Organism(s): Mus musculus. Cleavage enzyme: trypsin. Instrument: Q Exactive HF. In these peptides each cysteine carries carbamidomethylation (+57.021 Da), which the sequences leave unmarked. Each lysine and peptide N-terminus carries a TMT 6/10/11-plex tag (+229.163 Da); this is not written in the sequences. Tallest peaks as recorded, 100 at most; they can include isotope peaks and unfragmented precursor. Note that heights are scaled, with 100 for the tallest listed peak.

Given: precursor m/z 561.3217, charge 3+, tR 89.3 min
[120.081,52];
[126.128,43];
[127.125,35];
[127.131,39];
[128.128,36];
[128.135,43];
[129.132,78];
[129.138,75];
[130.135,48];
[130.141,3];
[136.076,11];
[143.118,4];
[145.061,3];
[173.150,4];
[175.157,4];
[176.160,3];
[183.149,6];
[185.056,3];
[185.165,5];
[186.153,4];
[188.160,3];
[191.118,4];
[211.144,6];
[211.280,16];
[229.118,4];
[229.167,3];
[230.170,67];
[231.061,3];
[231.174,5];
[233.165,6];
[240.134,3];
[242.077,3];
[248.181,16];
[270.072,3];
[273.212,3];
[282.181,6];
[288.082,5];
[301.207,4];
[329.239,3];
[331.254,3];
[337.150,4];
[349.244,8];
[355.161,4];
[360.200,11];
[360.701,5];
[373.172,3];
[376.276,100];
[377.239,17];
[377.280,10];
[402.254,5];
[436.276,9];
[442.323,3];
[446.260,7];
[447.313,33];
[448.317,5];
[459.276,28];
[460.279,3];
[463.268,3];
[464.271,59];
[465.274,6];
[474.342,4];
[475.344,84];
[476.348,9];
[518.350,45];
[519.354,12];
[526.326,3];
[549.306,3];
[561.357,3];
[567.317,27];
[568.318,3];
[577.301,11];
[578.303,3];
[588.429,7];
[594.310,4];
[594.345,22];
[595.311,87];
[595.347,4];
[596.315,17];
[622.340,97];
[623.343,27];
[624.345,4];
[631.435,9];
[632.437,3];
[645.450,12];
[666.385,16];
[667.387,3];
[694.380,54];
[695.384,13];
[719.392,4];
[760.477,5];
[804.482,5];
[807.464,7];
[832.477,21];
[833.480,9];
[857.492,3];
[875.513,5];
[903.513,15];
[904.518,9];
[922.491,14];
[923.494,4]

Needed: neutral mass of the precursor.
Applying (m/z − 1.00728) × 3 yields 1680.943 Da.

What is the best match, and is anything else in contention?
FSMVIDN(+0.98)GIVK, 99%

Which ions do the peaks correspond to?
376.276 [y1+] | 595.311 [b3+] | 475.344 [y2+] | 129.132 [reporter] | 129.138 [reporter] | 230.170 [tag ion] | 464.271 [b2+] | 694.380 [b4+] | 120.081 [imm F] | 130.135 [reporter] | 126.128 [reporter] | 128.135 [reporter] | 127.131 [reporter] | 128.128 [reporter] | 127.125 [reporter] | 567.317 [a3+] | 377.239 [b1+] | 596.315 [b3+ isotope] | 666.385 [a4+] | 922.491 [b6+] | 695.384 [b4+ isotope] | 645.450 [y4+] | 577.301 [b3-H2O+] | 377.280 [y1+ isotope] | 436.276 [a2+] | 476.348 [y2+ isotope] | 349.244 [a1+] | 807.464 [b5+] | 446.260 [b2-H2O+] | 588.429 [y3+] | 465.274 [b2+ isotope] | 288.082 [internal DN(+0.98)G] | 231.174 [tag ion isotope] | 760.477 [y5+] | 923.494 [b6+ isotope] | 229.118 [internal ID] | 667.387 [a4+ isotope] | 578.303 [b3-H2O+ isotope] | 568.318 [a3+ isotope] | 130.141 [reporter] | 231.061 [internal DN(+0.98)] | 857.492 [y6-H2O+]

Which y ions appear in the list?
y1, y2, y3, y4 and y5.

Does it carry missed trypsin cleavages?
No missed sites.